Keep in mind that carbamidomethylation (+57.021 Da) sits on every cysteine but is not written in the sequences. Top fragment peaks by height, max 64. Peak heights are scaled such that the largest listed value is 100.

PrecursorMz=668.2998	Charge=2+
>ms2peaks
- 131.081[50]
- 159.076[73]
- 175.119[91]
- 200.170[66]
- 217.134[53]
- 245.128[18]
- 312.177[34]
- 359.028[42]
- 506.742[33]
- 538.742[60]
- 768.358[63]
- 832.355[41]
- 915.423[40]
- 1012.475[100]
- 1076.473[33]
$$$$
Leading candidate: SATPFCNM(ox)VHR
Match probability: 99%
PTMs: oxidation on M8
Precursor error: -0.7 ppm
Share of listed intensity explained: 87%
Order not fixed by the main ion series: S1-A2, P4-F5, C6-V9
Assignments: 131.081: a2, 159.076: b2, 175.119: y1, 217.134: PF-CO internal, 245.128: PF internal, 312.177: y2, 506.742: y8-CH4SO^2, 538.742: y8^2, 768.358: y6-CH4SO, 832.355: y6, 915.423: y7-CH4SO, 1012.475: y8-CH4SO, 1076.473: y8

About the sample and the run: Sample: Rattus norvegicus. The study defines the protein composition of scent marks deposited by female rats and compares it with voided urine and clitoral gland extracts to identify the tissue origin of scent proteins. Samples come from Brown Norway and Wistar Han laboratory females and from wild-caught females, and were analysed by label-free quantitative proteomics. Cleavage enzyme: trypsin.